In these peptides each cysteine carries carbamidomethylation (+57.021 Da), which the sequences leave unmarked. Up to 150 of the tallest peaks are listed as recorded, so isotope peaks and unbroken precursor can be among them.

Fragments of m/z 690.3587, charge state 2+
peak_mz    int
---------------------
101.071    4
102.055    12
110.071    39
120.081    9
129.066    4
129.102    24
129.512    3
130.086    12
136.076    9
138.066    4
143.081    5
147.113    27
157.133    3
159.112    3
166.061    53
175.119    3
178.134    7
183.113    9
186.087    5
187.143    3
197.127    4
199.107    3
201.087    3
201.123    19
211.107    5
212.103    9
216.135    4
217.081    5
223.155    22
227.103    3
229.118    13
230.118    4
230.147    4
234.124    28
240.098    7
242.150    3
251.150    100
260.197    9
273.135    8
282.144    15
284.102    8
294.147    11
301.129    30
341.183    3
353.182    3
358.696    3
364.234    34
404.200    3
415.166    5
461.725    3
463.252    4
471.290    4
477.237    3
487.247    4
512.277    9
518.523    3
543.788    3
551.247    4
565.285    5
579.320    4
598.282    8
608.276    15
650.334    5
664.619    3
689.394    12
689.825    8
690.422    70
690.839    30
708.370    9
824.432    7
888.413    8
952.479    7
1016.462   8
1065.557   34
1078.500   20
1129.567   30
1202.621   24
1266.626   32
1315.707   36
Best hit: IHLQSHLEQM(ox)K
Probability: 0.99
Calculated monoisotopic mass: 1378.7027 Da
Precursor mass error: +0.1 ppm
Intensity explained: 40%
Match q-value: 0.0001
Taxon: Danio rerio
Precursor neutral mass: 1378.703 Da
Residues the ladder does not order: E8-Q9
Assignments:
- b2, 251.150
- immonium H, 110.071
- b3, 364.234
- y10, 1266.626
- y9, 1129.567
- y1, 147.113
- y10-CH4SO, 1202.621
- y1-H2O, 129.102
- a2, 223.155
- immonium E, 102.055
- y1-NH3, 130.086
- y2, 294.147
- y7, 888.413
- y8-CH4SO, 952.479
- y9^2, 565.285
- y2-CH4SO, 230.147
- b5, 579.320
- y4-CH4SO, 487.247
- immonium Q, 101.071
- y4, 551.247
- b9^2, 543.788
- b6^2, 358.696

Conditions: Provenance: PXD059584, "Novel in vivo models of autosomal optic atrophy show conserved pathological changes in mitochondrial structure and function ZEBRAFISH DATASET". Sample origin: Danio rerio. The sample: material: larval heads. Proteins were cut into peptides with trypsin. What were the spectra measured on? Q Exactive. These are deconvoluted peaks, so an ion of higher charge, the precursor included, can appear at its 1+ m/z.